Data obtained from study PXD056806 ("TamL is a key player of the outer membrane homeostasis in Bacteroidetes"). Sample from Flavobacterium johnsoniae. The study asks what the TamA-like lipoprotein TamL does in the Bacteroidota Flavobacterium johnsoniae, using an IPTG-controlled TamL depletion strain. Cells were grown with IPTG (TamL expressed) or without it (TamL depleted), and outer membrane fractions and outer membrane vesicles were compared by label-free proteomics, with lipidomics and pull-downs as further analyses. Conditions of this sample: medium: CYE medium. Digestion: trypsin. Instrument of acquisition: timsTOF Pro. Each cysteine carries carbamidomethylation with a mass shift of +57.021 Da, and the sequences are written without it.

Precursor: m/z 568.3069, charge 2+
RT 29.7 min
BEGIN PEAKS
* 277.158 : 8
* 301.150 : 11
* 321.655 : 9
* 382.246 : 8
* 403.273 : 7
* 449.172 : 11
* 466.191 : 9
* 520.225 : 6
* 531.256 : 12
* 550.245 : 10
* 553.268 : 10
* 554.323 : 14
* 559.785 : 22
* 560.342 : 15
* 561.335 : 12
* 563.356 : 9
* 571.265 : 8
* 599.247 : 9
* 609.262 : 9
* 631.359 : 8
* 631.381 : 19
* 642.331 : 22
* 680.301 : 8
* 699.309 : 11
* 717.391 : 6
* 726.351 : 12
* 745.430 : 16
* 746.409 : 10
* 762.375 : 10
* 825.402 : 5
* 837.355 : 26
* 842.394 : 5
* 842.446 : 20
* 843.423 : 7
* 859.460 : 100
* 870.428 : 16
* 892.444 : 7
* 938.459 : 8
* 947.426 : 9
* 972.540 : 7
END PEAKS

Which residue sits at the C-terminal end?
K = lysine.

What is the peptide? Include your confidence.
YLNNASAALAK
Probability correct: 99%
Other candidates: n/a

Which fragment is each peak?
277.16 [b2], 301.15 [ASAA internal], 559.79 [p-NH3++], 560.34 [y6], 631.38 [y7], 745.43 [y8], 842.45 [y9-NH3], 859.46 [y9], 972.54 [y10]

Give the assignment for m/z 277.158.
m/z 277.158 is due to b2, that is, the first 2 residues (YL), charge 1+.

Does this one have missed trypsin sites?
No site was missed.

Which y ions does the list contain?
y6, y7, y8, y9 and y10.

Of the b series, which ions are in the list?
b2.